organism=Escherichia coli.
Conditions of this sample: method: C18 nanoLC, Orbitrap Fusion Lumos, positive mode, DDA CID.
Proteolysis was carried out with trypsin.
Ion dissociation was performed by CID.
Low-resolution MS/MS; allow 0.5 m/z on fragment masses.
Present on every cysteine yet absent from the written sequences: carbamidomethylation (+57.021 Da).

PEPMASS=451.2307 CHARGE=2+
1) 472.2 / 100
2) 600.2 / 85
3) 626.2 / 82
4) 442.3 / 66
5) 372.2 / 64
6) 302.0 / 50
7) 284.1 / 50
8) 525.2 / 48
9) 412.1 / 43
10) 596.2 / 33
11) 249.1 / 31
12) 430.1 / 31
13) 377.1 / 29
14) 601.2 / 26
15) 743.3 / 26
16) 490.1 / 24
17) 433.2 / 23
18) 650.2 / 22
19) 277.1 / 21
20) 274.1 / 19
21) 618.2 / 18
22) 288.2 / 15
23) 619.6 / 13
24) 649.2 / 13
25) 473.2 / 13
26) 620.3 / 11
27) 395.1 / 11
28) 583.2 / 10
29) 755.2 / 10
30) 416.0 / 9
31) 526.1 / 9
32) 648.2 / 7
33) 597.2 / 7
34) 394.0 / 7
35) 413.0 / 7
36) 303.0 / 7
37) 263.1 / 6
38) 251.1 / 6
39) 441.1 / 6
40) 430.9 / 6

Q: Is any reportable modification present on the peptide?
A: No reportable modification.

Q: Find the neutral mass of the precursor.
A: The value is 900.447 Da, the product of (m/z − 1.00728) and 2.

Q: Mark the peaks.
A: 284.1 y3; 412.1 y4; 525.2 y5; 263.1 y5^2; 596.2 y6; 743.3 y7; 372.2 y7^2; 377.1 b4; 490.1 b5; 618.2 b6; 395.1 y4-NH3; 288.2 b3-H2O; 472.2 b5-H2O; 600.2 b6-H2O; 442.3 precursor-H2O^2; 413.0 y4 iso1; 473.2 b5-H2O iso1; 526.1 y5 iso1; 597.2 y6 iso1

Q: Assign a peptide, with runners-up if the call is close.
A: {"ASFALQGAH": "very strong"}

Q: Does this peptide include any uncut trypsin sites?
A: None.

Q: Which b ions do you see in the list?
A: b4, b5 and b6.